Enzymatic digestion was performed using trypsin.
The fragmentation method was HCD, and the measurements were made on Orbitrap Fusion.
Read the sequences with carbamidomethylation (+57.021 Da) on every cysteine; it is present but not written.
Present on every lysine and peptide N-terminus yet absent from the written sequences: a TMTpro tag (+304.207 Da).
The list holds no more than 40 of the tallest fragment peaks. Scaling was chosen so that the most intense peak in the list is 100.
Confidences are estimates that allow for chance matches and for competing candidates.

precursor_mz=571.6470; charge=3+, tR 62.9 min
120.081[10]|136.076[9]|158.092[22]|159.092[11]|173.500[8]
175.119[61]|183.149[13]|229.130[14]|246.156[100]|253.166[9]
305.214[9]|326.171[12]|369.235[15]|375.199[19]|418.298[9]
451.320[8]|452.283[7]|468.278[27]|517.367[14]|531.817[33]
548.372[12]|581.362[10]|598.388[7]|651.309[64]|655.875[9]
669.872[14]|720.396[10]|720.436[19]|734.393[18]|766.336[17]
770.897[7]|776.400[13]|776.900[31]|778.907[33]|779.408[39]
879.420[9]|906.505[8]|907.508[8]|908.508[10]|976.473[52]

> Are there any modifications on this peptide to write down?
Negative.

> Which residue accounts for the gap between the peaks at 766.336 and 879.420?
Spacing 113.084 -> leucine or isoleucine (L/I), residue mass 113.084.

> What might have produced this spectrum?
YLRPLDFEEAR
Confidence: 0.99

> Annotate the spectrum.
immonium F 120.081; immonium Y 136.076; y1-NH3 158.092; y1 175.119; y2-NH3 229.130; y2 246.156; cleaved tag 305.214; internal-PLD 326.171; b3²⁺ 369.235; y3 375.199; b1 468.278; b6²⁺ 531.817; b2 581.362; y5 651.309; b8²⁺ 669.872; b3-NH3 720.436; b9²⁺ 734.393; y6 766.336; y7 879.420; y8 976.473

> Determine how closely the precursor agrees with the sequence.
The error is -1.5 ppm, given a calculated m/z of 571.6479.

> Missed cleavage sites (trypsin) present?
Zero.